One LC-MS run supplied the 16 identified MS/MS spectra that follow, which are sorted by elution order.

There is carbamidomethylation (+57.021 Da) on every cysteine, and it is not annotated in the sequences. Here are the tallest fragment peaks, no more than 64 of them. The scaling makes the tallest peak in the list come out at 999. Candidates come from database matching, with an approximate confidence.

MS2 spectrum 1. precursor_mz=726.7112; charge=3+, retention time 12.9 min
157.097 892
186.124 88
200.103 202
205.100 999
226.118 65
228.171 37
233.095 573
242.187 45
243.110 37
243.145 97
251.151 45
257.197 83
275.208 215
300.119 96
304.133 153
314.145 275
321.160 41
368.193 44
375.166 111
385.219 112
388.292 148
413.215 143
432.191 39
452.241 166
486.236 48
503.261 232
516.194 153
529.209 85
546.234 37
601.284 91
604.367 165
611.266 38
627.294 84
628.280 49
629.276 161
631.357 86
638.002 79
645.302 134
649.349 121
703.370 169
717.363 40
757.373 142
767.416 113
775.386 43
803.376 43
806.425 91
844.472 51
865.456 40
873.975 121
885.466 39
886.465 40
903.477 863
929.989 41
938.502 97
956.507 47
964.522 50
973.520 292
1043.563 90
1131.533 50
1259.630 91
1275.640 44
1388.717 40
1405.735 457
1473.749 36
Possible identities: {"TMAQNVKPYNKPSDSEIKK": "very high"}
Chemical formula: C94H156N26O31S; Mass error: -1.5 ppm; Share of listed intensity explained: 74%; Precursor neutral mass: 2177.112 Da; Stretches of unproven order: T1-M2, P8-K11, S13-D14, S15-E16
Identified fragments: 200.103 internal-AQ, 205.100 a2, 228.171 internal-VK, 233.095 b2, 242.187 internal-IK, 243.110 internal-QN, 243.145 internal-NK, 257.197 y2-H2O, 275.208 y2, 300.119 internal-PSD, 304.133 b3, 314.145 internal-AQN, 375.166 internal-PYN, 388.292 y3, 413.215 internal-AQNV, 432.191 b4, 452.241 y8²⁺, 503.261 internal-KPYN, 516.194 internal-PSDSE, 529.209 b5-NH3, 546.234 b5, 604.367 y5, 627.294 b6-H2O, 628.280 b6-NH3, 629.276 internal-PSDSEI, 645.302 b6, 649.349 y17³⁺, 703.370 y12²⁺, 767.416 y13²⁺, 806.425 y7, 865.456 y15-NH3²⁺, 873.975 y15²⁺, 885.466 y8-H2O, 886.465 y8-H2O isotope, 903.477 y8, 964.522 y17-H2O²⁺, 973.520 y17²⁺, 1275.640 b11, 1388.717 y12-NH3, 1405.735 y12

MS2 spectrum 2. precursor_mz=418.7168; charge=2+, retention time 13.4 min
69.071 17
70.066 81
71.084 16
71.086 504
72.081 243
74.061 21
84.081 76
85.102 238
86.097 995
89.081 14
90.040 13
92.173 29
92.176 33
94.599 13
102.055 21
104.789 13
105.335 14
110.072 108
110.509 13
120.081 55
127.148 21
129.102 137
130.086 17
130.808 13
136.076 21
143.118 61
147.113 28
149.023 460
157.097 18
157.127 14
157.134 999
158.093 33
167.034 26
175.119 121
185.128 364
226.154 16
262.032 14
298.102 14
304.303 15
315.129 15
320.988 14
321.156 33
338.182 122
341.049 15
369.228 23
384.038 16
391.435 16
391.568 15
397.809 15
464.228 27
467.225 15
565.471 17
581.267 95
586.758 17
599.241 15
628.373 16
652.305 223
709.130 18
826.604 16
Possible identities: {"ALANEYR": "very high"}
Chemical formula: C36H57N11O12; Mass error: +0.3 ppm; Share of listed intensity explained: 54%; Precursor neutral mass: 835.419 Da; Stretches of unproven order: A1-L2
Identified fragments: 86.097 imm. L/I, 102.055 imm. E, 136.076 imm. Y, 157.134 a2, 158.093 y1-NH3, 175.119 y1, 185.128 b2, 315.129 internal-ANE, 321.156 y2-NH3, 338.182 y2, 467.225 y3, 581.267 y4, 652.305 y5

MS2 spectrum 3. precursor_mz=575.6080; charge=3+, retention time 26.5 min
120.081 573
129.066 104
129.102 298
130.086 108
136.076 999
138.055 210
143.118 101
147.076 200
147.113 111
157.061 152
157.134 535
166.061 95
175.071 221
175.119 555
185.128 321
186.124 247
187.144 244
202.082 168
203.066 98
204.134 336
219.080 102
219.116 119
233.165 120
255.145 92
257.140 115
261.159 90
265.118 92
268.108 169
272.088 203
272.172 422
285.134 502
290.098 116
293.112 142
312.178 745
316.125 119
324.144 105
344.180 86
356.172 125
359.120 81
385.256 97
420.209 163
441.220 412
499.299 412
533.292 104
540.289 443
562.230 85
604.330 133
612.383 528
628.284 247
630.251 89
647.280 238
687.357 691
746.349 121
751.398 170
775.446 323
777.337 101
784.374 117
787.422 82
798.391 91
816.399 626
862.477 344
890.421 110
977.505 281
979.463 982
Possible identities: {"LAM(+15.99)SNNVYEFVEHR": "very high"}
Chemical formula: C75H113N21O24S; Mass error: +1.9 ppm; Share of listed intensity explained: 50%; Precursor neutral mass: 1723.802 Da; Stretches of unproven order: L1-A2, M3-N6
Identified fragments: 120.081 imm. F, 136.076 imm. Y, 157.134 a2, 175.119 y1, 185.128 b2, 202.082 internal-SN, 219.080 internal-AM(+15.99), 265.118 internal-YE-CO, 293.112 internal-YE, 312.178 y2, 316.125 internal-SNN, 344.180 y5²⁺, 441.220 y3, 540.289 y4, 630.251 b6-NH3, 647.280 b6, 687.357 y5, 746.349 b7, 798.391 y6-H2O, 816.399 y6, 979.463 y7
Looks chimeric with: FHAGTNVGIGKDHTLFALSEGK/4 at m/z 575.55, with 147.113 y1, 204.134 y2, 285.134 b2, 356.172 b3, 420.209 y4, 533.292 y5, 604.330 y6, 628.284 b6, 751.398 y7, 784.374 b8

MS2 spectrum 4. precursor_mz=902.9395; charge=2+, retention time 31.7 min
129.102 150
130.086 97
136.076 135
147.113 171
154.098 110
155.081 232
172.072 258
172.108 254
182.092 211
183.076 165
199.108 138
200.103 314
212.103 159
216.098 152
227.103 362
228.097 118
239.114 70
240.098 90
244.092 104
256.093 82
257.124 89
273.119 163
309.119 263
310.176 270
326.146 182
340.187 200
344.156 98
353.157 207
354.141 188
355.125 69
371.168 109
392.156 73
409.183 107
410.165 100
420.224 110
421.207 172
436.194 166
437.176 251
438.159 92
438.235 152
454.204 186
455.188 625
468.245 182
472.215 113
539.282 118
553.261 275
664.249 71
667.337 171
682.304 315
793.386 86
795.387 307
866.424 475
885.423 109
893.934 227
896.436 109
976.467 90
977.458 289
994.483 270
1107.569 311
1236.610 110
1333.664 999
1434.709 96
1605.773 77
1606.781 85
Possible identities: {"QAGNTPEIQALEDQYK": "very high"}
Chemical formula: C77H121N21O29; Mass error: +0.3 ppm; Share of listed intensity explained: 81%; Precursor neutral mass: 1803.864 Da; Stretches of unproven order: Q1-A2
Identified fragments: 129.102 y1-H2O, 130.086 y1-NH3, 136.076 imm. Y, 147.113 y1, 172.072 internal-GN, 172.108 a2, 182.092 b2-H2O, 183.076 b2-NH3, 199.108 internal-TP, 200.103 b2, 216.098 internal-NT, 227.103 internal-PE, 239.114 b3-H2O, 240.098 b3-NH3, 244.092 internal-DQ, 257.124 b3, 273.119 internal-GNT, 310.176 y2, 340.187 internal-PEI, 344.156 internal-AGNT, 353.157 b4-H2O, 354.141 b4-NH3, 371.168 b4, 420.224 y3-H2O, 421.207 y3-NH3, 438.235 y3, 454.204 b5-H2O, 455.188 b5-NH3, 468.245 internal-PEIQ, 472.215 b5, 539.282 internal-PEIQA, 553.261 y4, 667.337 y11²⁺, 682.304 y5, 793.386 b8-H2O, 795.387 y6, 866.424 y7, 893.934 precursor-H2O²⁺, 976.467 y8-H2O, 977.458 y8-NH3, 994.483 y8, 1107.569 y9, 1236.610 y10, 1333.664 y11, 1434.709 y12, 1605.773 y14, 1606.781 y14 isotope

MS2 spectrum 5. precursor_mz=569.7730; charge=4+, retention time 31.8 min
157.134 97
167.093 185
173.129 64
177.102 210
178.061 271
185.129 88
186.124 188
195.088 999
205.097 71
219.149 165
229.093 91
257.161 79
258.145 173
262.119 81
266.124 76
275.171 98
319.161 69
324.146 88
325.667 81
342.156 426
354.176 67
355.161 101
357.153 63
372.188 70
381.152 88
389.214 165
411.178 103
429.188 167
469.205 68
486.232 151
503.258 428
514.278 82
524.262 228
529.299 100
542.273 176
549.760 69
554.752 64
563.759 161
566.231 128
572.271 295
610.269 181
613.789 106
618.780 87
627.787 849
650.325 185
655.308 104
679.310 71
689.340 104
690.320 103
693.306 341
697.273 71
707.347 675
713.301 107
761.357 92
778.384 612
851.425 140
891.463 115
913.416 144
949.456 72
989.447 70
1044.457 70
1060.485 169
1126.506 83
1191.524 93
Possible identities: {"GHFSLFGQDHQMIAGFNNQK": "very high"}
Chemical formula: C101H146N30O29S; Mass error: +1.6 ppm; Share of listed intensity explained: 74%; Precursor neutral mass: 2275.063 Da; Stretches of unproven order: G1-H2, G7-D9, Q19-K20
Identified fragments: 157.134 internal-IA-CO, 167.093 a2, 177.102 internal-FG-CO, 185.129 internal-IA, 195.088 b2, 205.097 internal-FG, 229.093 internal-NN, 257.161 y2-H2O, 258.145 y2-NH3, 262.119 internal-FN, 266.124 internal-HQ, 275.171 y2, 324.146 b3-H2O, 325.667 y5²⁺, 342.156 b3, 354.176 y6²⁺, 357.153 internal-NNQ, 372.188 y3-NH3, 381.152 internal-QDH, 389.214 y3, 411.178 b4-H2O, 429.188 b4, 486.232 y4-NH3, 503.258 y4, 514.278 a5, 524.262 b5-H2O, 542.273 b5, 554.752 b10-H2O²⁺, 563.759 b10²⁺, 618.780 b11-H2O²⁺, 627.787 b11²⁺, 650.325 y5, 689.340 b6, 690.320 y6-NH3, 693.306 b12²⁺, 707.347 y6, 761.357 y7-NH3, 778.384 y7, 891.463 y8, 989.447 b9, 1126.506 b10

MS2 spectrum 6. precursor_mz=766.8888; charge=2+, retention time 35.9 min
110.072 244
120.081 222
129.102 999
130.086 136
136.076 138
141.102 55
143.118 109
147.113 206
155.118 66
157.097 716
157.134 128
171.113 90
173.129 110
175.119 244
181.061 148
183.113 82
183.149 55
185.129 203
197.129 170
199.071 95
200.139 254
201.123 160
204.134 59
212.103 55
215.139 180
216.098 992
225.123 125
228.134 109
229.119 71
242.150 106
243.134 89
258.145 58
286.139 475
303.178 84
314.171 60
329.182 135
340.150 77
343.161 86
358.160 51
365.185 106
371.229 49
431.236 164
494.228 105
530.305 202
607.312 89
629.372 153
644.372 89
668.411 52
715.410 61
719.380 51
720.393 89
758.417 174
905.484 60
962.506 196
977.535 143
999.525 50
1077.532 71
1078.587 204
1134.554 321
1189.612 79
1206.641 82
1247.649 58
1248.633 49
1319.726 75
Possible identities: {"GVEIGDGFEVVQQR": "very high"}
Chemical formula: C66H105N19O23; Mass error: -0.0 ppm; Share of listed intensity explained: 54%; Precursor neutral mass: 1531.763 Da; Stretches of unproven order: G1-V2
Identified fragments: 120.081 imm. F, 129.102 a2, 143.118 internal-IG-CO, 157.097 b2, 171.113 internal-IG, 175.119 y1, 200.139 internal-VQ-CO, 201.123 internal-VE-CO, 215.139 internal-EI-CO, 225.123 internal-EI-H2O, 228.134 internal-VQ, 229.119 internal-VE, 243.134 internal-EI, 258.145 a3, 286.139 b3, 303.178 y2, 343.161 internal-IGDG, 431.236 y3, 530.305 y4, 629.372 y5, 758.417 y6, 905.484 y7, 962.506 y8, 1077.532 y9, 1134.554 y10, 1247.649 y11

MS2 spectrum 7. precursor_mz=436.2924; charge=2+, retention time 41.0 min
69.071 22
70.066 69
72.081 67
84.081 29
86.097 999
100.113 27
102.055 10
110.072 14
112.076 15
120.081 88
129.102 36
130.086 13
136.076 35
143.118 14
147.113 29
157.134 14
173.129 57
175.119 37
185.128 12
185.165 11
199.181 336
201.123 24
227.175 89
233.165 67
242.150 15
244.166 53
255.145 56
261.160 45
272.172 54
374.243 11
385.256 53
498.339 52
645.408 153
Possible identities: {"IIFIIPR": "very high"}
Chemical formula: C44H74N10O8; Mass error: +1.3 ppm; Share of listed intensity explained: 81%; Precursor neutral mass: 870.570 Da; Stretches of unproven order: none
Identified fragments: 70.066 imm. P, 86.097 imm. L/I, 120.081 imm. F, 175.119 y1, 199.181 a2, 227.175 b2, 233.165 internal-IF-CO, 255.145 y2-NH3, 261.160 internal-IF, 272.172 y2, 374.243 b3, 385.256 y3, 498.339 y4, 645.408 y5

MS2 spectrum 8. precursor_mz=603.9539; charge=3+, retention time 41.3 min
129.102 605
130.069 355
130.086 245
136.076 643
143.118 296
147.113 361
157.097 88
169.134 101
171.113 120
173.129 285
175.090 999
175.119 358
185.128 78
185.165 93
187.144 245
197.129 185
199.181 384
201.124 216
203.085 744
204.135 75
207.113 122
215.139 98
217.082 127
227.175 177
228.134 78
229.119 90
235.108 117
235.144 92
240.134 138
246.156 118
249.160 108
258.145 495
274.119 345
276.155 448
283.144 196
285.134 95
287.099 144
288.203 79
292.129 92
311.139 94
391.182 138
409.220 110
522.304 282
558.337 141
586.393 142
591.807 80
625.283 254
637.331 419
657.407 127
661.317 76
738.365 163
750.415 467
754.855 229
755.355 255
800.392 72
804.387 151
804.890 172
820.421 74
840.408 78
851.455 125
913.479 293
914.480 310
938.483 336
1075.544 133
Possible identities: {"MAVGNDFHSLLSFDEK": "very high"}
Chemical formula: C80H120N20O26S; Mass error: -0.3 ppm; Share of listed intensity explained: 45%; Precursor neutral mass: 1808.840 Da; Stretches of unproven order: M1-A2, G4-F7, S12-F13
Identified fragments: 129.102 y1-H2O, 130.069 y2-NH3²⁺, 130.086 y1-NH3, 147.113 y1, 175.090 a2, 203.085 b2, 228.134 internal-AVG, 258.145 y2-H2O, 276.155 y2, 287.099 internal-GND, 391.182 y3, 625.283 y5, 738.365 y6, 754.855 y13²⁺, 755.355 y13²⁺ isotope, 804.387 y14²⁺, 804.890 y14²⁺ isotope, 851.455 y7, 938.483 y8, 1075.544 y9
Looks chimeric with: GSFYLDLYAR/2 at m/z 602.80, with 175.119 y1, 246.156 y2, 292.129 b3, 409.220 y3, 522.304 y4, 637.331 y5, 750.415 y6, 913.479 y7

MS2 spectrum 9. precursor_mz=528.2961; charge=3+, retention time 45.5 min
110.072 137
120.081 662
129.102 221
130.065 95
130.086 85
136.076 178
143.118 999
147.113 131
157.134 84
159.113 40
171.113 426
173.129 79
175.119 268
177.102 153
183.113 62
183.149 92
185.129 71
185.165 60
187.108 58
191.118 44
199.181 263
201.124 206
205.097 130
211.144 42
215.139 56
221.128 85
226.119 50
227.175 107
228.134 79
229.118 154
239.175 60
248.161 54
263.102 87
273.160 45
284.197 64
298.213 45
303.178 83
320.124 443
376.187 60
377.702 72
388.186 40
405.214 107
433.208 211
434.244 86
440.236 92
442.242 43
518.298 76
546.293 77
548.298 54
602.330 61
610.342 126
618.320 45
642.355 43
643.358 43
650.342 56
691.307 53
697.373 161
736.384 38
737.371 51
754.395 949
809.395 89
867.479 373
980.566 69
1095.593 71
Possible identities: {"GILGFDLIGSGLHQR": "very high"}
Chemical formula: C71H115N21O20; Mass error: +2.4 ppm; Share of listed intensity explained: 73%; Precursor neutral mass: 1581.866 Da; Stretches of unproven order: G1-I2, G4-F5, G11-L12
Identified fragments: 110.072 imm. H, 120.081 imm. F, 143.118 a2, 171.113 b2, 175.119 y1, 177.102 internal-GF-CO, 199.181 internal-IL-CO, 201.124 internal-DL-CO, 205.097 internal-GF, 227.175 internal-IL, 229.118 internal-DL, 263.102 internal-FD, 284.197 b3, 303.178 y2, 320.124 internal-GFD, 376.187 internal-FDL, 377.702 y7²⁺, 433.208 internal-LGFD, 434.244 y8²⁺, 440.236 y3, 548.298 y10²⁺, 610.342 y5, 650.342 y12²⁺, 697.373 y6, 736.384 y7-H2O, 737.371 y7-NH3, 754.395 y7, 867.479 y8, 980.566 y9, 1095.593 y10

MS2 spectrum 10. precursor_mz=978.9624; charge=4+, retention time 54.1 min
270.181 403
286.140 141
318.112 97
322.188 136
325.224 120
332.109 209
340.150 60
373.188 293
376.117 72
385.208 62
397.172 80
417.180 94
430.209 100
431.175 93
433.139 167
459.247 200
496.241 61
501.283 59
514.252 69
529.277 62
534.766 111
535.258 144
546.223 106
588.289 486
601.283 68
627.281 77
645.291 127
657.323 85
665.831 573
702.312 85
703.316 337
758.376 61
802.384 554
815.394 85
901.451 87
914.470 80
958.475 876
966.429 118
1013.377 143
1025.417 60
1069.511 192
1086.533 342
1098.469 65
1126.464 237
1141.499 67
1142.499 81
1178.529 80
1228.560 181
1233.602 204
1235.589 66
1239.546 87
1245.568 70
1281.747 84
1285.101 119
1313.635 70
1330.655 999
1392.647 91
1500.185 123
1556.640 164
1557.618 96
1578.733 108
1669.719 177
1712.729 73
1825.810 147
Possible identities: {"LVGMEDLGVSEDVITTEEHADDNIPFQGVVDEHFR": "very high"}
Chemical formula: C169H258N44O61S; Mass error: +1.2 ppm; Share of listed intensity explained: 76%; Precursor neutral mass: 3911.820 Da; Stretches of unproven order: L1-G3, M4-D6, S10-D12, T15-D22, N23-I24, F34-R35
Identified fragments: 270.181 b3, 286.140 internal-DLG, 318.112 internal-GME, 322.188 y2, 332.109 internal-SED, 373.188 internal-PFQ, 376.117 internal-MED, 385.208 internal-DLGV, 417.180 internal-VGME, 430.209 internal-PFQG, 431.175 internal-VSED, 433.139 internal-GMED, 459.247 y3, 529.277 internal-PFQGV, 534.766 y9-H2O²⁺, 535.258 y9-NH3²⁺, 588.289 y4, 627.281 b6-H2O, 645.291 b6, 657.323 y11-NH3²⁺, 665.831 y11²⁺, 703.316 y5, 758.376 b7, 802.384 y6, 815.394 b8, 901.451 y7, 914.470 b9, 958.475 y8, 1069.511 y9-NH3, 1086.533 y9, 1178.529 b22²⁺, 1228.560 y21²⁺, 1233.602 y10, 1245.568 b12, 1285.101 y22²⁺, 1313.635 y11-NH3, 1330.655 y11, 1500.185 y26²⁺

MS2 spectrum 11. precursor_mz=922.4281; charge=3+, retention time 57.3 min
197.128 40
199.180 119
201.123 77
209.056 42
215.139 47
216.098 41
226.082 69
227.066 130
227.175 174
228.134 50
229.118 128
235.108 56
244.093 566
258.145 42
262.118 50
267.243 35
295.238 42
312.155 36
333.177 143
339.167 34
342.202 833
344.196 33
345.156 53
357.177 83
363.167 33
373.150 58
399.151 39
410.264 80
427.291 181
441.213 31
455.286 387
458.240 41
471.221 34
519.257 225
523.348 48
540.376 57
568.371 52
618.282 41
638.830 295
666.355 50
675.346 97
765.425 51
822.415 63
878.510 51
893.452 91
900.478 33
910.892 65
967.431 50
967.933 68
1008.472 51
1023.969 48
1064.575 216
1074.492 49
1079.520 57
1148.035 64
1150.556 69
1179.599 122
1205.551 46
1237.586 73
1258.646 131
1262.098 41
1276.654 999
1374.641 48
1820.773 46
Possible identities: {"DQLNFTLLSDEDHSAADAFGVWGEK": "very high"}
Chemical formula: C122H177N31O43; Mass error: +0.3 ppm; Share of listed intensity explained: 34%; Precursor neutral mass: 2764.262 Da; Stretches of unproven order: D1-Q2, S9-D12, G20-V21, G23-K25
Identified fragments: 216.098 a2, 226.082 b2-H2O, 227.066 b2-NH3, 244.093 b2, 258.145 y2-H2O, 333.177 y3, 339.167 b3-H2O, 345.156 internal-NFT-H2O, 357.177 b3, 363.167 internal-NFT, 373.150 internal-WGE, 471.221 b4, 519.257 y4, 618.282 b5, 675.346 y6, 822.415 y7, 893.452 y8, 910.892 y17²⁺, 967.431 y18²⁺, 967.933 y18²⁺ isotope, 1008.472 y9, 1023.969 y19²⁺, 1079.520 y10, 1148.035 y21²⁺, 1150.556 y11, 1237.586 y12, 1374.641 y13, 1820.773 y17

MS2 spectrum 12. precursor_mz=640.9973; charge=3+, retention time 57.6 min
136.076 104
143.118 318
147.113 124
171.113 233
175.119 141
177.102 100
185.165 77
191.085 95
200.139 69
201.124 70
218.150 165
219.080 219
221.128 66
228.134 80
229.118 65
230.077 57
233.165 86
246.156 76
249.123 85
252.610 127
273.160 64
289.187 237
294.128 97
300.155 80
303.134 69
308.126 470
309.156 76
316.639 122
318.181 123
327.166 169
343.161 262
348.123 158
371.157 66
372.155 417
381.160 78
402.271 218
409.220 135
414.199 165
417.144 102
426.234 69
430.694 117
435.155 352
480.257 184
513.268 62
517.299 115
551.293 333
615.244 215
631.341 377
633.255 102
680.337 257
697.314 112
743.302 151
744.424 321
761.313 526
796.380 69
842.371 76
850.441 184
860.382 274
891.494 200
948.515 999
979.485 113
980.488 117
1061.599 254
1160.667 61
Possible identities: {"M(+15.99)AESPTQVLGFLNDLAAK": "very high"}
Chemical formula: C84H137N21O28S; Mass error: +2.0 ppm; Share of listed intensity explained: 61%; Precursor neutral mass: 1919.970 Da; Stretches of unproven order: M1-A2, P5-T6
Identified fragments: 147.113 y1, 191.085 a2, 200.139 y2-H2O, 201.124 y2-NH3, 218.150 y2, 219.080 b2, 228.134 internal-QV, 229.118 internal-DL, 230.077 internal-ND, 289.187 y3, 300.155 internal-DLA, 309.156 internal-PTQ-H2O, 327.166 internal-PTQ, 343.161 internal-LND, 348.123 b3, 371.157 b4-CH4SO, 402.271 y4, 414.199 internal-SPTQ, 417.144 b4-H2O, 426.234 internal-PTQV, 435.155 b4, 517.299 y5, 615.244 b6-H2O, 631.341 y6, 633.255 b6, 697.314 b7-CH4SO, 743.302 b7-H2O, 744.424 y7, 761.313 b7, 796.380 b8-CH4SO, 842.371 b8-H2O, 860.382 b8, 891.494 y8, 948.515 y9, 1061.599 y10, 1160.667 y11
Looks chimeric with: AVFTFDSAVEGLEAAYAR/3 at m/z 639.65, with 171.113 b2, 175.119 y1, 246.156 y2, 318.181 b3, 409.220 y3, 480.257 y4, 551.293 y5, 680.337 y6, 850.441 y8, 979.485 y9

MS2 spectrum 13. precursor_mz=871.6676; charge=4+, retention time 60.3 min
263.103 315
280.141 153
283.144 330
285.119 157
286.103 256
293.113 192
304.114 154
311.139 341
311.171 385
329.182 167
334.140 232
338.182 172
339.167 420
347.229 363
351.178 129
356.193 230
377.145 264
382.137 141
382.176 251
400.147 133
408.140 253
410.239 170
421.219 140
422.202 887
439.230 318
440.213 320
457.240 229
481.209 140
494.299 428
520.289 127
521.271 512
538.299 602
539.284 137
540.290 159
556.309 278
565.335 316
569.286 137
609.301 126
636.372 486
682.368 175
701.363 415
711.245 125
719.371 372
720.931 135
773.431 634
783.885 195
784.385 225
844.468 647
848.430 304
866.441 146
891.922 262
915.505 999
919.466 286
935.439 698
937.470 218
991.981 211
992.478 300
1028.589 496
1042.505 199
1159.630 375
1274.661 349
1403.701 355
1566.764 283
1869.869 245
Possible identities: {"QVQTVYFAFDNSTISSEYEDMLAAHAAFLSK": "very high"}
Chemical formula: C157H231N37O51S; Mass error: +2.1 ppm; Share of listed intensity explained: 84%; Precursor neutral mass: 3482.641 Da; Stretches of unproven order: Q1-Q3, F9-S12, S16-E17, L29-K31
Identified fragments: 263.103 internal-FD, 280.141 internal-AAH, 283.144 internal-YF-CO, 286.103 internal-SSE-H2O, 293.113 internal-EY, 304.114 internal-SSE, 311.139 internal-YF, 311.171 internal-VQT-H2O, 329.182 internal-VQT, 334.140 internal-AFD, 338.182 b3-H2O, 339.167 b3-NH3, 347.229 y3, 351.178 internal-AAHA, 356.193 b3, 377.145 internal-FDN, 382.176 internal-YFA, 408.140 internal-YED, 439.230 b4-H2O, 440.213 b4-NH3, 457.240 b4, 481.209 internal-FAFD, 494.299 y4, 538.299 b5-H2O, 539.284 b5-NH3, 556.309 b5, 565.335 y5, 636.372 y6, 701.363 b6-H2O, 719.371 b6, 773.431 y7, 783.885 y14²⁺, 784.385 y14²⁺ isotope, 844.468 y8, 848.430 b7-H2O, 866.441 b7, 891.922 y16²⁺, 915.505 y9, 919.466 b8-H2O, 935.439 y17²⁺, 937.470 b8, 991.981 y18²⁺, 992.478 y18²⁺ isotope, 1028.589 y10, 1042.505 y19²⁺, 1159.630 y11, 1274.661 y12, 1403.701 y13, 1566.764 y14, 1869.869 y17

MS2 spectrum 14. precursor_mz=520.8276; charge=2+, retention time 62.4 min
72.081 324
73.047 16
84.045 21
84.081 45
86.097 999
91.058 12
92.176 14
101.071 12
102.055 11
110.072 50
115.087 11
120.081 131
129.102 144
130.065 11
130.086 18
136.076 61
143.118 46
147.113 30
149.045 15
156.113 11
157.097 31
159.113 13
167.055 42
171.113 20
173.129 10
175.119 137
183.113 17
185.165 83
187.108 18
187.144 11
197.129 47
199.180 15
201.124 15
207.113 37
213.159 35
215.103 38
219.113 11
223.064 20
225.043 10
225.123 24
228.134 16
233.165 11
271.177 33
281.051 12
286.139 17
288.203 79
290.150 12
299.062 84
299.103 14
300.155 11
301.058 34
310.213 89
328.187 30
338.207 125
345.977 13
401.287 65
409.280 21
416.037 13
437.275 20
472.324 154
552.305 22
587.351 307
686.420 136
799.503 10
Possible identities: {"QLIVDAIIR": "very high"}
Chemical formula: C47H85N13O13; Mass error: +1.6 ppm; Share of listed intensity explained: 68%; Precursor neutral mass: 1039.641 Da; Stretches of unproven order: Q1-L2
Identified fragments: 72.081 imm. V, 84.045 imm. Q-NH3, 86.097 imm. L/I, 101.071 a1, 175.119 y1, 185.165 internal-IV-CO, 187.108 internal-VD-CO, 213.159 internal-IV, 215.103 internal-VD, 225.123 b2-NH3, 271.177 y2-NH3, 286.139 internal-VDA, 288.203 y2, 300.155 internal-DAI, 328.187 internal-IVD, 338.207 b3-NH3, 401.287 y3, 437.275 b4-NH3, 472.324 y4, 552.305 b5-NH3, 587.351 y5, 686.420 y6, 799.503 y7

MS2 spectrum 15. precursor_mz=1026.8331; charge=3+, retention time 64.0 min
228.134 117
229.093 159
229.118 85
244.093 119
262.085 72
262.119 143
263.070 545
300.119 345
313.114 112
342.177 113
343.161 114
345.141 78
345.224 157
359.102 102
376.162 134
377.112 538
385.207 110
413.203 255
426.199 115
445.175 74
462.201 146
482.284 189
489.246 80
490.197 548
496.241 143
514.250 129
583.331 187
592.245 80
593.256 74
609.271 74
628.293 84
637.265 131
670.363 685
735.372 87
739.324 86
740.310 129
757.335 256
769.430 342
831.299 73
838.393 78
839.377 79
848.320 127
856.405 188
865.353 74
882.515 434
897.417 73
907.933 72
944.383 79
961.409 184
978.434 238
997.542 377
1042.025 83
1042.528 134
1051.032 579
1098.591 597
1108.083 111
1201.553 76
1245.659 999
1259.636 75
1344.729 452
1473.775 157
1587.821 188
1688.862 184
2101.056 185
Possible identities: {"M(+15.99)DNLFNNIPSDLTNEVFTDLVSTHAVR": "very high"}
Chemical formula: C133H208N36O46S; Mass error: +0.3 ppm; Share of listed intensity explained: 84%; Precursor neutral mass: 3077.477 Da; Stretches of unproven order: M1-D2, P9-L12, A25-R27
Identified fragments: 228.134 internal-NL, 229.093 internal-NN, 229.118 internal-DL, 244.093 internal-NE, 262.119 internal-FN, 263.070 b2, 300.119 internal-PSD, 313.114 b3-CH4SO, 342.177 internal-NNI, 343.161 internal-DNL, 345.141 internal-TNE, 345.224 y3, 359.102 b3-H2O, 376.162 internal-FNN, 377.112 b3, 413.203 internal-IPSD, 426.199 b4-CH4SO, 462.201 a4, 482.284 y4, 489.246 internal-NLFN, 490.197 b4, 514.250 internal-PSDLT, 583.331 y5, 609.271 a5, 628.293 internal-PSDLTN, 637.265 b5, 670.363 y6, 769.430 y7, 848.320 b7-NH3, 865.353 b7, 882.515 y8, 961.409 b8-NH3, 978.434 b8, 997.542 y9, 1042.025 y19-H2O²⁺, 1042.528 y19-NH3²⁺, 1051.032 y19²⁺, 1098.591 y10, 1245.659 y11, 1344.729 y12, 1473.775 y13, 1587.821 y14, 1688.862 y15, 2101.056 y19

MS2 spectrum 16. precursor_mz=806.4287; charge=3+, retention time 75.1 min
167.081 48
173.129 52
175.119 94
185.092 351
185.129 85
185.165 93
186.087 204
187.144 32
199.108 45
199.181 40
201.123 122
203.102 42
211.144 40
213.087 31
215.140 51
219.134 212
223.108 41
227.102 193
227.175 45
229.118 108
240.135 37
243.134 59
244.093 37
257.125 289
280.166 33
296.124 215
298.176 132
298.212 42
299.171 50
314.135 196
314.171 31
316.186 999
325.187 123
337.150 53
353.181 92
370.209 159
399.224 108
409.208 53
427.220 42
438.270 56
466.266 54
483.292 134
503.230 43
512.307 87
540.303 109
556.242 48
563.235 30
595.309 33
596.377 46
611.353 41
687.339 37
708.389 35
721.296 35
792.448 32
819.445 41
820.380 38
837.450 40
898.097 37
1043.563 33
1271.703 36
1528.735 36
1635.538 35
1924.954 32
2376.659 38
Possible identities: {"ANALLLEATYNQLM(+15.99)PESLLPSI": "high"}
Chemical formula: C108H177N25O35S; Mass error: +3.4 ppm; Share of listed intensity explained: 71%; Precursor neutral mass: 2416.264 Da; Stretches of unproven order: A1-N2, E7-L19, S21-I22
Identified fragments: 167.081 internal-PS-H2O, 185.092 internal-PS, 185.129 internal-AL, 186.087 b2, 199.108 internal-PE-CO, 199.181 internal-LL-CO, 201.123 y2-H2O, 211.144 internal-LP, 215.140 internal-LE-CO, 219.134 y2, 227.102 internal-PE, 227.175 internal-LL, 243.134 internal-LE, 257.125 b3, 296.124 internal-PES-H2O, 298.176 y3-H2O, 298.212 internal-ALL, 299.171 internal-NAL, 314.135 internal-PES, 314.171 internal-LEA, 316.186 y3, 353.181 b4-NH3, 370.209 b4, 427.220 internal-PESL, 466.266 b5-NH3, 483.292 b5, 503.230 internal-NQLM(+15.99), 540.303 internal-PESLL, 596.377 b6, 708.389 b7-NH3

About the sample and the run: The material is from Aliivibrio salmonicida LFI1238. Sample details: strain: LFI1238; medium: minimal medium with 1% beta-chitin as sole carbon source; time: mid-exponential phase. The digest was prepared with trypsin. The peptide ions were fragmented by HCD; the mass spectrometer was Q Exactive.